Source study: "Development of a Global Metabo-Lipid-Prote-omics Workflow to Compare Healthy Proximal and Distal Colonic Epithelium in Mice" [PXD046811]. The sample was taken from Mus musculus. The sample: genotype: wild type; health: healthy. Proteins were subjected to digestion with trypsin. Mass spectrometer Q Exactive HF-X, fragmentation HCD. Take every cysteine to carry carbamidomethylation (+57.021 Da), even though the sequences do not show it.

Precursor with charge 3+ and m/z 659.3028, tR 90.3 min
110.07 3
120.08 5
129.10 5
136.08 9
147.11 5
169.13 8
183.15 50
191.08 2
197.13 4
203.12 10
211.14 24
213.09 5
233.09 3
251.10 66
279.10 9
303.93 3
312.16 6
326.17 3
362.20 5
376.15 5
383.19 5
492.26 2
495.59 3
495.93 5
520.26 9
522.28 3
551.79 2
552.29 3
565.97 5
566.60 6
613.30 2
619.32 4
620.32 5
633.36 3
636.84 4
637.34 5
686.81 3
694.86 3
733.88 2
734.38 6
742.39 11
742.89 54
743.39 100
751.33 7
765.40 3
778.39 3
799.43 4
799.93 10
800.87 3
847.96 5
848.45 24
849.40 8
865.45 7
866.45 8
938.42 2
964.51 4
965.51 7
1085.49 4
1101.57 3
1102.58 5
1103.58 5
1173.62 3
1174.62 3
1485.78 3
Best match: FMPVEGMVFCSVECKR
Probability correct: 90%
PTMs: only the fixed ones | Monoisotopic mass: 1974.8824 Da | Error: +2.1 ppm | Matched intensity: 7% | Bonds covered: 7 of 15 | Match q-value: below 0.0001 | Precursor neutral mass: 1974.887 Da | Residues the ladder does not order: F1-M2, G6-V8, S11-R16
Peaks accounted for: y6 778.39; y7 938.42; y8 1085.49; y11++ 686.81; y12++ 751.33; y13++ 800.87; y14++ 849.40; y14+++ 566.60; imm. F 120.08
Probably mixed in: DYPLPDVAHVTMLSASQK, 3+, precursor 658.00. Ions: y1 147.11; b2 279.10; y3 362.20; b3 376.15; y6 633.36; y8 865.45; y9 964.51; y10 1101.57